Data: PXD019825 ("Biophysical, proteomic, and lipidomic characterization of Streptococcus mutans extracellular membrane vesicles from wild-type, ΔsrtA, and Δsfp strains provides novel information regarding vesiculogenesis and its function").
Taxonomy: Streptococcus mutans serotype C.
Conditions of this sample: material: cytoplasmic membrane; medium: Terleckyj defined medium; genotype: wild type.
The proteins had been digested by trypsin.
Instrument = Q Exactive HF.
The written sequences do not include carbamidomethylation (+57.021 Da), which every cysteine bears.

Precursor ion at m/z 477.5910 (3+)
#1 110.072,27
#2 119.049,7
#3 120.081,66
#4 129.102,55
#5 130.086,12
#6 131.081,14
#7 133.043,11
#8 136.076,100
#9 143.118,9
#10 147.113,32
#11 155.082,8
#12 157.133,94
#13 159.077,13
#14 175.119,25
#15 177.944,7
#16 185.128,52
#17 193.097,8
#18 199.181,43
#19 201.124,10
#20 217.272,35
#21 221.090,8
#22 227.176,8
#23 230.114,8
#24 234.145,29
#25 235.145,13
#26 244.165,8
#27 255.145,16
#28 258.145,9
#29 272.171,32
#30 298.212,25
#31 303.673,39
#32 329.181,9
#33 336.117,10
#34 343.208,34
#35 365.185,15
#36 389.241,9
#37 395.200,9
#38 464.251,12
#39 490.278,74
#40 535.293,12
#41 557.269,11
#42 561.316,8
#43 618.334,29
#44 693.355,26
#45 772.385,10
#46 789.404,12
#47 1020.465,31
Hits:
- AIIIACGNGAFAPR (prob. 99%)
Monoisotopic mass: 1429.7500 Da | Cleavages seen: 10 of 13 | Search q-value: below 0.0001 | Protein match: Ferredoxin--NADP reductase (SMU_869, Q8DUN5) | Position in protein: 120-133 | Organism: Streptococcus mutans | Observed mass: 1429.751 Da | Residues the ladder does not order: A1-I2, A5-C6, G7-N8
Fragment ions:
#1 110.072,27 <n/a>
#2 119.049,7 <n/a>
#3 120.081,66 <imm(F)>
#4 129.102,55 <n/a>
#5 130.086,12 <n/a>
#6 131.081,14 <n/a>
#7 133.043,11 <imm(C(cam))>
#8 136.076,100 <n/a>
#9 143.118,9 <n/a>
#10 147.113,32 <n/a>
#11 155.082,8 <n/a>
#12 157.133,94 <a_2>
#13 159.077,13 <n/a>
#14 175.119,25 <y_1>
#15 177.944,7 <n/a>
#16 185.128,52 <b_2>
#17 193.097,8 <n/a>
#18 199.181,43 <int(II-CO)>
#19 201.124,10 <n/a>
#20 217.272,35 <n/a>
#21 221.090,8 <n/a>
#22 227.176,8 <int(II)>
#23 230.114,8 <n/a>
#24 234.145,29 <n/a>
#25 235.145,13 <n/a>
#26 244.165,8 <n/a>
#27 255.145,16 <y_2-NH3>
#28 258.145,9 <n/a>
#29 272.171,32 <y_2>
#30 298.212,25 <b_3>
#31 303.673,39 <n/a>
#32 329.181,9 <n/a>
#33 336.117,10 <n/a>
#34 343.208,34 <y_3>
#35 365.185,15 <n/a>
#36 389.241,9 <n/a>
#37 395.200,9 <y_8^2>
#38 464.251,12 <n/a>
#39 490.278,74 <y_4>
#40 535.293,12 <n/a>
#41 557.269,11 <n/a>
#42 561.316,8 <y_5>
#43 618.334,29 <y_6>
#44 693.355,26 <n/a>
#45 772.385,10 <n/a>
#46 789.404,12 <y_8>
#47 1020.465,31 <y_10>
Probably mixed in: YGDSTVLSAAVMSK (3+), giving 147.113 = y_1 | 221.090 = b_2 | 234.145 = y_2 | 336.117 = b_3 | 365.185 = y_3 | 464.251 = y_4 | 535.293 = y_5 | 693.355 = y_7